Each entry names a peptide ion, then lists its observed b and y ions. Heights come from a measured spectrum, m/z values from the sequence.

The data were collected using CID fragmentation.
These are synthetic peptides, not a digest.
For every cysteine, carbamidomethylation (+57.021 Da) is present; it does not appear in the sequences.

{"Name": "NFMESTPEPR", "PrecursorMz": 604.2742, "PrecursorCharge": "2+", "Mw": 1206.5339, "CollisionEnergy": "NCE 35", "peaks": [
  {"mz": 175.119, "intensity": 4, "ann": "y1"},
  {"mz": 262.119, "intensity": 36, "ann": "b2"},
  {"mz": 272.172, "intensity": 22, "ann": "y2"},
  {"mz": 343.677, "intensity": 2, "ann": "y6(2+)"},
  {"mz": 393.159, "intensity": 31, "ann": "b3"},
  {"mz": 401.214, "intensity": 7, "ann": "y3"},
  {"mz": 408.198, "intensity": 2, "ann": "y7(2+)"},
  {"mz": 473.719, "intensity": 12, "ann": "y8(2+)"},
  {"mz": 498.267, "intensity": 100, "ann": "y4"},
  {"mz": 522.202, "intensity": 35, "ann": "b4"},
  {"mz": 547.253, "intensity": 24, "ann": "y9(2+)"},
  {"mz": 599.315, "intensity": 13, "ann": "y5"},
  {"mz": 609.234, "intensity": 2, "ann": "b5"},
  {"mz": 686.347, "intensity": 55, "ann": "y6"},
  {"mz": 710.281, "intensity": 34, "ann": "b6"},
  {"mz": 807.334, "intensity": 2, "ann": "b7"},
  {"mz": 815.389, "intensity": 66, "ann": "y7"},
  {"mz": 936.377, "intensity": 15, "ann": "b8"},
  {"mz": 946.430, "intensity": 96, "ann": "y8"}
]}

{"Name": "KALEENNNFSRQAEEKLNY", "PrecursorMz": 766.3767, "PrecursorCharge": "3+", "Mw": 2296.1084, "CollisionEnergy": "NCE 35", "peaks": [
  {"mz": 296.124, "intensity": 8, "ann": "y2"},
  {"mz": 313.223, "intensity": 3, "ann": "b3"},
  {"mz": 343.179, "intensity": 1, "ann": "b6(2+)"},
  {"mz": 409.208, "intensity": 4, "ann": "y3"},
  {"mz": 442.266, "intensity": 3, "ann": "b4"},
  {"mz": 457.222, "intensity": 7, "ann": "b8(2+)"},
  {"mz": 537.303, "intensity": 9, "ann": "y4"},
  {"mz": 571.309, "intensity": 4, "ann": "b5"},
  {"mz": 619.312, "intensity": 30, "ann": "y10(2+)"},
  {"mz": 652.323, "intensity": 12, "ann": "b11(2+)"},
  {"mz": 666.346, "intensity": 18, "ann": "y5"},
  {"mz": 685.352, "intensity": 11, "ann": "b6"},
  {"mz": 692.846, "intensity": 3, "ann": "y11(2+)"},
  {"mz": 716.352, "intensity": 13, "ann": "b12(2+)"},
  {"mz": 749.868, "intensity": 12, "ann": "y12(2+)"},
  {"mz": 751.871, "intensity": 20, "ann": "b13(2+)"},
  {"mz": 795.388, "intensity": 4, "ann": "y6"},
  {"mz": 799.394, "intensity": 4, "ann": "b7"},
  {"mz": 806.889, "intensity": 7, "ann": "y13(2+)"},
  {"mz": 816.392, "intensity": 49, "ann": "b14(2+)"},
  {"mz": 863.911, "intensity": 13, "ann": "y14(2+)"},
  {"mz": 866.425, "intensity": 4, "ann": "y7"},
  {"mz": 880.914, "intensity": 82, "ann": "b15(2+)"},
  {"mz": 913.437, "intensity": 4, "ann": "b8"},
  {"mz": 928.432, "intensity": 41, "ann": "y15(2+)"},
  {"mz": 944.961, "intensity": 68, "ann": "b16(2+)"},
  {"mz": 992.953, "intensity": 51, "ann": "y16(2+)"},
  {"mz": 994.484, "intensity": 16, "ann": "y8"},
  {"mz": 1001.503, "intensity": 58, "ann": "b17(2+)"},
  {"mz": 1049.495, "intensity": 67, "ann": "y17(2+)"},
  {"mz": 1058.525, "intensity": 5, "ann": "b18(2+)"},
  {"mz": 1060.506, "intensity": 3, "ann": "b9"},
  {"mz": 1085.014, "intensity": 100, "ann": "y18(2+)"},
  {"mz": 1237.617, "intensity": 3, "ann": "y10"},
  {"mz": 1303.639, "intensity": 3, "ann": "b11"}
]}

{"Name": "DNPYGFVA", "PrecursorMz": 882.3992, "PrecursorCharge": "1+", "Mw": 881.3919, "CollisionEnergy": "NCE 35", "peaks": [
  {"mz": 490.193, "intensity": 2, "ann": "b4"},
  {"mz": 547.215, "intensity": 3, "ann": "b5"},
  {"mz": 653.329, "intensity": 27, "ann": "y6"},
  {"mz": 694.283, "intensity": 59, "ann": "b6"},
  {"mz": 767.372, "intensity": 2, "ann": "y7"},
  {"mz": 793.352, "intensity": 100, "ann": "b7"}
]}

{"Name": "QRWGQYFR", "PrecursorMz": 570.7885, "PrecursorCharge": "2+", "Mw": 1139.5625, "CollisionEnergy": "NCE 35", "peaks": [
  {"mz": 175.119, "intensity": 19, "ann": "y1"},
  {"mz": 285.167, "intensity": 22, "ann": "b2"},
  {"mz": 322.187, "intensity": 14, "ann": "y2"},
  {"mz": 410.198, "intensity": 4, "ann": "b6(2+)"},
  {"mz": 428.709, "intensity": 5, "ann": "y6(2+)"},
  {"mz": 471.246, "intensity": 5, "ann": "b3"},
  {"mz": 483.733, "intensity": 13, "ann": "b7(2+)"},
  {"mz": 485.251, "intensity": 33, "ann": "y3"},
  {"mz": 506.759, "intensity": 14, "ann": "y7(2+)"},
  {"mz": 528.268, "intensity": 13, "ann": "b4"},
  {"mz": 613.309, "intensity": 10, "ann": "y4"},
  {"mz": 656.326, "intensity": 18, "ann": "b5"},
  {"mz": 670.331, "intensity": 38, "ann": "y5"},
  {"mz": 819.390, "intensity": 34, "ann": "b6"},
  {"mz": 856.410, "intensity": 100, "ann": "y6"},
  {"mz": 966.458, "intensity": 54, "ann": "b7"},
  {"mz": 1012.511, "intensity": 1, "ann": "y7"}
]}

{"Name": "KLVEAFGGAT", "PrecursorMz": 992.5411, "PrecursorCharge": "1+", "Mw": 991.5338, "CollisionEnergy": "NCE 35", "peaks": [
  {"mz": 452.214, "intensity": 4, "ann": "y5"},
  {"mz": 470.297, "intensity": 4, "ann": "b4"},
  {"mz": 523.251, "intensity": 5, "ann": "y6"},
  {"mz": 541.334, "intensity": 8, "ann": "b5"},
  {"mz": 652.294, "intensity": 3, "ann": "y7"},
  {"mz": 688.403, "intensity": 22, "ann": "b6"},
  {"mz": 745.424, "intensity": 15, "ann": "b7"},
  {"mz": 751.362, "intensity": 3, "ann": "y8"},
  {"mz": 802.446, "intensity": 17, "ann": "b8"},
  {"mz": 864.446, "intensity": 2, "ann": "y9"},
  {"mz": 873.483, "intensity": 100, "ann": "b9"}
]}

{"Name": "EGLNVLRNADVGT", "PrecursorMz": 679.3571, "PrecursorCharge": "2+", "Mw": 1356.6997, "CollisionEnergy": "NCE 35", "peaks": [
  {"mz": 276.155, "intensity": 3, "ann": "y3"},
  {"mz": 300.155, "intensity": 1, "ann": "b3"},
  {"mz": 391.182, "intensity": 3, "ann": "y4"},
  {"mz": 462.219, "intensity": 1, "ann": "y5"},
  {"mz": 484.270, "intensity": 2, "ann": "b9(2+)"},
  {"mz": 513.267, "intensity": 7, "ann": "b5"},
  {"mz": 529.783, "intensity": 2, "ann": "y10(2+)"},
  {"mz": 541.783, "intensity": 63, "ann": "b10(2+)"},
  {"mz": 576.262, "intensity": 4, "ann": "y6"},
  {"mz": 586.325, "intensity": 1, "ann": "y11(2+)"},
  {"mz": 591.317, "intensity": 100, "ann": "b11(2+)"},
  {"mz": 614.836, "intensity": 4, "ann": "y12(2+)"},
  {"mz": 619.828, "intensity": 55, "ann": "b12(2+)"},
  {"mz": 626.351, "intensity": 6, "ann": "b6"},
  {"mz": 732.363, "intensity": 9, "ann": "y7"},
  {"mz": 782.452, "intensity": 7, "ann": "b7"},
  {"mz": 845.448, "intensity": 12, "ann": "y8"},
  {"mz": 896.495, "intensity": 3, "ann": "b8"},
  {"mz": 944.516, "intensity": 3, "ann": "y9"},
  {"mz": 967.532, "intensity": 11, "ann": "b9"},
  {"mz": 1058.559, "intensity": 4, "ann": "y10"},
  {"mz": 1082.559, "intensity": 26, "ann": "b10"},
  {"mz": 1181.627, "intensity": 11, "ann": "b11"}
]}

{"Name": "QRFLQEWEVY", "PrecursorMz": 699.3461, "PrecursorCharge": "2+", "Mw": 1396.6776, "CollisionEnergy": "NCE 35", "peaks": [
  {"mz": 281.150, "intensity": 8, "ann": "y2"},
  {"mz": 285.167, "intensity": 2, "ann": "b2"},
  {"mz": 410.192, "intensity": 2, "ann": "y3"},
  {"mz": 494.754, "intensity": 4, "ann": "b7(2+)"},
  {"mz": 545.319, "intensity": 10, "ann": "b4"},
  {"mz": 559.275, "intensity": 49, "ann": "b8(2+)"},
  {"mz": 596.271, "intensity": 5, "ann": "y4"},
  {"mz": 608.809, "intensity": 100, "ann": "b9(2+)"},
  {"mz": 673.378, "intensity": 7, "ann": "b5"},
  {"mz": 725.314, "intensity": 1, "ann": "y5"},
  {"mz": 802.421, "intensity": 7, "ann": "b6"},
  {"mz": 853.373, "intensity": 2, "ann": "y6"},
  {"mz": 988.500, "intensity": 10, "ann": "b7"},
  {"mz": 1113.525, "intensity": 2, "ann": "y8"},
  {"mz": 1117.542, "intensity": 17, "ann": "b8"},
  {"mz": 1216.611, "intensity": 3, "ann": "b9"}
]}

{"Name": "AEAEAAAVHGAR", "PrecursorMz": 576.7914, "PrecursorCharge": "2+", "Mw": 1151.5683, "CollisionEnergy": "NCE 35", "peaks": [
  {"mz": 175.119, "intensity": 3, "ann": "y1"},
  {"mz": 201.087, "intensity": 17, "ann": "b2"},
  {"mz": 246.156, "intensity": 2, "ann": "y2"},
  {"mz": 272.124, "intensity": 24, "ann": "b3"},
  {"mz": 303.178, "intensity": 32, "ann": "y3"},
  {"mz": 341.193, "intensity": 2, "ann": "y7(2+)"},
  {"mz": 376.712, "intensity": 11, "ann": "y8(2+)"},
  {"mz": 401.167, "intensity": 14, "ann": "b4"},
  {"mz": 440.236, "intensity": 72, "ann": "y4"},
  {"mz": 441.233, "intensity": 30, "ann": "y9(2+)"},
  {"mz": 454.217, "intensity": 12, "ann": "b10(2+)"},
  {"mz": 472.204, "intensity": 11, "ann": "b5"},
  {"mz": 476.752, "intensity": 100, "ann": "y10(2+)"},
  {"mz": 539.305, "intensity": 56, "ann": "y5"},
  {"mz": 541.273, "intensity": 8, "ann": "y11(2+)"},
  {"mz": 543.241, "intensity": 21, "ann": "b6"},
  {"mz": 610.342, "intensity": 77, "ann": "y6"},
  {"mz": 614.278, "intensity": 20, "ann": "b7"},
  {"mz": 681.379, "intensity": 69, "ann": "y7"},
  {"mz": 713.346, "intensity": 22, "ann": "b8"},
  {"mz": 752.416, "intensity": 62, "ann": "y8"},
  {"mz": 850.405, "intensity": 38, "ann": "b9"},
  {"mz": 881.459, "intensity": 19, "ann": "y9"},
  {"mz": 907.427, "intensity": 5, "ann": "b10"},
  {"mz": 952.496, "intensity": 21, "ann": "y10"},
  {"mz": 978.464, "intensity": 8, "ann": "b11"}
]}

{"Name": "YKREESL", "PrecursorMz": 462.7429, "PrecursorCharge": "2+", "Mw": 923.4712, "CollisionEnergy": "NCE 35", "peaks": [
  {"mz": 132.102, "intensity": 2, "ann": "y1"},
  {"mz": 219.134, "intensity": 29, "ann": "y2"},
  {"mz": 289.158, "intensity": 2, "ann": "b4(2+)"},
  {"mz": 292.166, "intensity": 9, "ann": "b2"},
  {"mz": 348.177, "intensity": 2, "ann": "y3"},
  {"mz": 353.680, "intensity": 20, "ann": "b5(2+)"},
  {"mz": 381.211, "intensity": 27, "ann": "y6(2+)"},
  {"mz": 397.196, "intensity": 100, "ann": "b6(2+)"},
  {"mz": 448.267, "intensity": 12, "ann": "b3"},
  {"mz": 577.309, "intensity": 20, "ann": "b4"},
  {"mz": 633.320, "intensity": 82, "ann": "y5"},
  {"mz": 706.352, "intensity": 52, "ann": "b5"},
  {"mz": 761.415, "intensity": 14, "ann": "y6"},
  {"mz": 793.384, "intensity": 11, "ann": "b6"}
]}